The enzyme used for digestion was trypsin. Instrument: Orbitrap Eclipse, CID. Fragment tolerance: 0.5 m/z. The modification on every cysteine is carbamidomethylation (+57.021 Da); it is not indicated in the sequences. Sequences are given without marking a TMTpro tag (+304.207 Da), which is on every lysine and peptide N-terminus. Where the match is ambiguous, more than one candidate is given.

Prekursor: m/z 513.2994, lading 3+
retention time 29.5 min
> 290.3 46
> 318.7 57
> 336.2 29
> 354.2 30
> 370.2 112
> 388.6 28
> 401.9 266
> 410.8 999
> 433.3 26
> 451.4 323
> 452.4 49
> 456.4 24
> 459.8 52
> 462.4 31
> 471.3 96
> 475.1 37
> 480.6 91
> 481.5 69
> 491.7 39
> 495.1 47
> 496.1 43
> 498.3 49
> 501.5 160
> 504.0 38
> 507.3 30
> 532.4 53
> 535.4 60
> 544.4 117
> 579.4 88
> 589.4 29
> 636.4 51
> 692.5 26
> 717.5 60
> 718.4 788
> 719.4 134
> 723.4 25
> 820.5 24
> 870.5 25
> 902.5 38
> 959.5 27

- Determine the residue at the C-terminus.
  K, that is, lysine.

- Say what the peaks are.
  y(1)	451.4
y(2)	579.4
y(2)++	290.3
y(3)	636.4
y(3)++	318.7
y(4)	723.4
y(5)	820.5
y(5)++	410.8
y(7)++	504.0
b(2)	532.4
b(3)	589.4
b(4)	718.4
b(6)	902.5
b(7)	959.5
b(7)++	480.6
y(5)-H2O++	401.9
b(7)-H2O++	471.3
b(8)++ or y(8)-H2O++	544.4
y(1) iso1	452.4
b(4) iso1	719.4

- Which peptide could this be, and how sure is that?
  QVGEPSGQK (confidence 99%)

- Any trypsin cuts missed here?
  None were missed.

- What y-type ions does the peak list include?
  y1, y2, y3, y4, y5 and y7.

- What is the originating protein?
  Endonuclease 8-like 2 (NEIL2, Q969S2), residues 88 to 96.

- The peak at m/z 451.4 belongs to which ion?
  That peak, m/z 451.4, is y(1): the last residue (K), charge 1+.